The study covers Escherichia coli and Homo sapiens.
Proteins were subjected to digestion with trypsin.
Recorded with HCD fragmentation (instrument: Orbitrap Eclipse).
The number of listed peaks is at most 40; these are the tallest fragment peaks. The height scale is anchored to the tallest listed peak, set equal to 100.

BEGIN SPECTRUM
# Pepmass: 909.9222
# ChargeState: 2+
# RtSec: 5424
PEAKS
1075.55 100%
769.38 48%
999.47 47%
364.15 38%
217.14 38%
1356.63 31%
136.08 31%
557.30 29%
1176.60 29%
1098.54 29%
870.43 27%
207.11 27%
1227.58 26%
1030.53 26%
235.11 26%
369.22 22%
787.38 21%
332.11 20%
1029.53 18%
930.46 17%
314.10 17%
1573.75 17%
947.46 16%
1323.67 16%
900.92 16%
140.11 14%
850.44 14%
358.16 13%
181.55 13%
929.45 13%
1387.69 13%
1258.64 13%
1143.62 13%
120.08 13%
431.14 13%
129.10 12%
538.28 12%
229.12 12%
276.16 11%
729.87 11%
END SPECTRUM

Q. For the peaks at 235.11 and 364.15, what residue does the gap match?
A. The spacing comes out at 129.04. That corresponds to glutamate (E), residue mass 129.04.

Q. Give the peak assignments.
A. 369.22 (y3) | 557.30 (y5) | 769.38 (y7) | 870.43 (y8) | 999.47 (y9) | 1098.54 (y10) | 1227.58 (y11) | 1356.63 (y12) | 235.11 (b2) | 364.15 (b3) | 207.11 (a2) | 900.92 (p-H2O++) | 229.12 (internal EV) | 358.16 (internal EVE) | 120.08 (imm F)

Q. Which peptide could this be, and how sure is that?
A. SFEVEEVETPN[+0.9840]STPPR
Chance of being right: 98%
Close rivals: none found